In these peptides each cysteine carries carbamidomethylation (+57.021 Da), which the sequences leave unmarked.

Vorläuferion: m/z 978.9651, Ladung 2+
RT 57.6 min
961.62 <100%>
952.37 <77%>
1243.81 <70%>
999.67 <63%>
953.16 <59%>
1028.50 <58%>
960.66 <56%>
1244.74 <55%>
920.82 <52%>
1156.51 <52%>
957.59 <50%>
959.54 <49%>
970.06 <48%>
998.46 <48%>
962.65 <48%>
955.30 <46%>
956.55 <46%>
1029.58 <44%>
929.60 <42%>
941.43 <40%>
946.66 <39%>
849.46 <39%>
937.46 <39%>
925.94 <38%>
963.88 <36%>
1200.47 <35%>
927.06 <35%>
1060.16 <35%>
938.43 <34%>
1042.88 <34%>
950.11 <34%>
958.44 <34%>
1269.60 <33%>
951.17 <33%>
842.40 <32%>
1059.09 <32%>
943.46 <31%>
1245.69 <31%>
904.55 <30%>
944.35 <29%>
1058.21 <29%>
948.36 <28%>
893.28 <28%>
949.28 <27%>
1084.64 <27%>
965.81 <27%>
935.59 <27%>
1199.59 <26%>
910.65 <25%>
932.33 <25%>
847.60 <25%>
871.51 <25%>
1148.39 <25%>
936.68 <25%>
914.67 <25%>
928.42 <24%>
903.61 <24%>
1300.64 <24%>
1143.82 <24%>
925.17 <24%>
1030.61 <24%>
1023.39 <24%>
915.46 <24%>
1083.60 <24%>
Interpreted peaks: {"842.40": "y7", "914.67": "y16^2+", "929.60": "b8", "941.43": "y8", "970.06": "p-H2O^2+", "1028.50": "y9", "1029.58": "y9 iso1", "1156.51": "y10", "1269.60": "y11"}
Sequences that fit: {"ESLENDLKSVNFDMTSK": 0.90}
Chemical formula: C82H133N21O32S; Monoisotopic mass: 1955.9146 Da; Intensity explained: 16%; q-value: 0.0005; Source protein: Programmed cell death 6-interacting protein (Pdcd6ip, Q9WU78); Protein positions: 567-583; Precursor neutral mass: 1955.916 Da

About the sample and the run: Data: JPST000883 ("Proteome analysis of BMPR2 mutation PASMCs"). The specimen is from Mus musculus. Sample conditions: material: pulmonary artery smooth muscle cells; genotype: BMPR2 mutant, PERK conditional knockout; treatment: hypoxia. The enzyme used for digestion was trypsin. The instrument used was Orbitrap Fusion ETD. Expect fragment mass errors of up to 0.5 m/z.